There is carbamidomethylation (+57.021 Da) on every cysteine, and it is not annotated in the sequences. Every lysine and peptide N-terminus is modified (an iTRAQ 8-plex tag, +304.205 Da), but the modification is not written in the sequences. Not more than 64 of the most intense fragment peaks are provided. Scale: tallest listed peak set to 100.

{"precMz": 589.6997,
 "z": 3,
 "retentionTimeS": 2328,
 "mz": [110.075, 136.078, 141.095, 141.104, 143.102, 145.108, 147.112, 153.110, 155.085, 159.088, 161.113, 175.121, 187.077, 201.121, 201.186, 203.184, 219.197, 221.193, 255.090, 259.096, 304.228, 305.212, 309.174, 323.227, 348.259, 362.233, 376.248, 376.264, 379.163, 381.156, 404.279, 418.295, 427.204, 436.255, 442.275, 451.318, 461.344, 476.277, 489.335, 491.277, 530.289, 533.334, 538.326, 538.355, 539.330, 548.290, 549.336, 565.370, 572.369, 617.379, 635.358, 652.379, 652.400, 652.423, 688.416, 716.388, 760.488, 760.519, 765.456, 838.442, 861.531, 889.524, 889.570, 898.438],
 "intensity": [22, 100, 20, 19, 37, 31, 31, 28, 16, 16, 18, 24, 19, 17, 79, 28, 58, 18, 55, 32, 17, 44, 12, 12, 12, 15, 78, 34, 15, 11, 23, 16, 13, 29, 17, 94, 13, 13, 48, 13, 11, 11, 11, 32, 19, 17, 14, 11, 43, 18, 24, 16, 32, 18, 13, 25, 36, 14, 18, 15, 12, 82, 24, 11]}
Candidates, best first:
1) AITLGEILNSK (prob. 99%)
Mods: only the fixed ones; Formula: C65[13C]14H139N19[15N]2O23; Calculated mass: 1766.0763 Da; Precursor error: +0.5 ppm; Share of listed intensity explained: 32%; Precursor neutral mass: 1766.077 Da
Peak labels: 451.318 y1 | 889.524 b6 | 376.248 b1 | 489.335 b2 | 305.212 whole tag | 572.369 b3-H2O | 760.488 b5 | 652.400 y3 | 538.355 y2 | 635.358 y3-NH3 | 461.344 a2 | 861.531 y5-NH3 | 348.259 a1

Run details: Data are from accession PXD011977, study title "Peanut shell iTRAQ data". Species of origin: Arachis hypogaea. Sample details: run type: fraction series; material: shell; extract: high-pH reversed-phase peptide fraction; itraq channels: mixed treatment conditions. The digest was prepared with trypsin. MS used: TripleTOF 5600.